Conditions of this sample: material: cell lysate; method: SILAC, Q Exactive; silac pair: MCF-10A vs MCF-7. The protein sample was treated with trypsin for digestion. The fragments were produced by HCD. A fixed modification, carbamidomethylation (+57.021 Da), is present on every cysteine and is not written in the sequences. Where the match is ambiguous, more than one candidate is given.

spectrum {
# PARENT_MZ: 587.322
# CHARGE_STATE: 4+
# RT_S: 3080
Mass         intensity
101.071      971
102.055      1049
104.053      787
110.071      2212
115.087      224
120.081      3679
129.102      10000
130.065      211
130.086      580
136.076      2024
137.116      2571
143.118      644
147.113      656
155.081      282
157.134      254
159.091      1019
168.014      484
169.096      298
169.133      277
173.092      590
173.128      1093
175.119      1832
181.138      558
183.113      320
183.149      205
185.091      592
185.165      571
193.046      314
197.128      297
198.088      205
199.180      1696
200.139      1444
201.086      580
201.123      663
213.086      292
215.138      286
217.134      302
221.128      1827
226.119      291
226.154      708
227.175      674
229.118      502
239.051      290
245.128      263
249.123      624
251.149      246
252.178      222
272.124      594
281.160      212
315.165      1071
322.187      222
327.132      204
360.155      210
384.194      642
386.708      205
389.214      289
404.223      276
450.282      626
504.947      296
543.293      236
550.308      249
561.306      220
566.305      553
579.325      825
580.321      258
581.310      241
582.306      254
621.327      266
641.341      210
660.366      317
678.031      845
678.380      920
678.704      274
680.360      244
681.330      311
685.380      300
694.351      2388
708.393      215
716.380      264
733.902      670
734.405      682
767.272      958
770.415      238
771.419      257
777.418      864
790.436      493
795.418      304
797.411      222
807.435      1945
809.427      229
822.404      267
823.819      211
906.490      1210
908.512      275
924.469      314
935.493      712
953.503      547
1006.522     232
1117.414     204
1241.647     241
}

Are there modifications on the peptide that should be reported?
No reportable modification.

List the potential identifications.
AKDPFAHLPKSTFVLDEFKR
How sure: high

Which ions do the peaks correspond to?
102.06 = E immonium, 110.07 = H immonium, 120.08 = F immonium, 175.12 = y(1), 183.11 = b(2)-NH3, 200.14 = b(2), 217.13 = y(3)-NH3++, 281.16 = y(4)-H2O++, 315.17 = b(3), 322.19 = internal-AHL, 360.16 = internal-DPF, 384.19 = b(7)++, 404.22 = y(6)++, 450.28 = y(3), 561.31 = internal-PKSTF, 566.31 = internal-PFAHL, 579.33 = y(4), 621.33 = y(10)++, 660.37 = internal-PKSTFV, 678.03 = y(17)+++, 685.38 = y(11)++, 694.35 = y(5), 716.38 = y(18)+++, 733.90 = y(12)++, 734.41 = y(12)++ M+1, 770.42 = b(14)++, 790.44 = y(13)++, 807.44 = y(6), 1241.65 = y(10)

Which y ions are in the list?
y1, y3, y4, y5, y6, y10, y11, y12, y13, y17 and y18.

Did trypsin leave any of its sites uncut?
3 skipped, after K2, K10 and K19.

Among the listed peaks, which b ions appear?
b2, b3, b7 and b14.

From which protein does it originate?
Elongation factor 1-gamma (EEF1G, P26641), residues 276 to 295.